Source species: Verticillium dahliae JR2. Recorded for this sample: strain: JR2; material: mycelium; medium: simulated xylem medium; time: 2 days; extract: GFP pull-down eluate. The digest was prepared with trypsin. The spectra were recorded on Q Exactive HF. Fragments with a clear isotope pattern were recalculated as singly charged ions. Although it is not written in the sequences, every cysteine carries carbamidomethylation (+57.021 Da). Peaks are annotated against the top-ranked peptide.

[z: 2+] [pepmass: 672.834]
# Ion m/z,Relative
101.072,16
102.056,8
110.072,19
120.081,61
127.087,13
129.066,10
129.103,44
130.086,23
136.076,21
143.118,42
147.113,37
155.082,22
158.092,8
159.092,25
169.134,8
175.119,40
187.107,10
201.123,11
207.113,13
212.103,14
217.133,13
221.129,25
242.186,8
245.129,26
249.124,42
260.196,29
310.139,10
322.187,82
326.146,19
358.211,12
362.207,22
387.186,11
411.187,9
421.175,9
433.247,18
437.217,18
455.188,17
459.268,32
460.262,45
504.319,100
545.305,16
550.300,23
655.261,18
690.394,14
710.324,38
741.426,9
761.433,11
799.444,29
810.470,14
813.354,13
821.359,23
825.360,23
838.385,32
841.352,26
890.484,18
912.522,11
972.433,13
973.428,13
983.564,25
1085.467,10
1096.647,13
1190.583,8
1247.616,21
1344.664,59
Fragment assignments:
147.113: y1
260.196: y2
504.319: y4
690.394: y5
761.433: y6
890.484: y7
1190.583: y10
1247.616: y11
155.082: b2
212.103: b3
326.146: b4
455.188: b5
655.261: b7
841.352: b8
1085.467: b10
129.103: y1-H2O
130.086: y1-NH3
242.186: y2-H2O
127.087: a2
813.354: a8
1344.664: precursor
358.211: internal PFI
102.056: imm. E
120.081: imm. F
159.092: imm. W
Peptide: PGGNEEAWPFIK, 0.99
Mods: none | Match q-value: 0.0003 | Observed mass: 1343.653 Da | Specificity: one end was not made by the enzyme | Order not fixed by the main ion series: P9-F10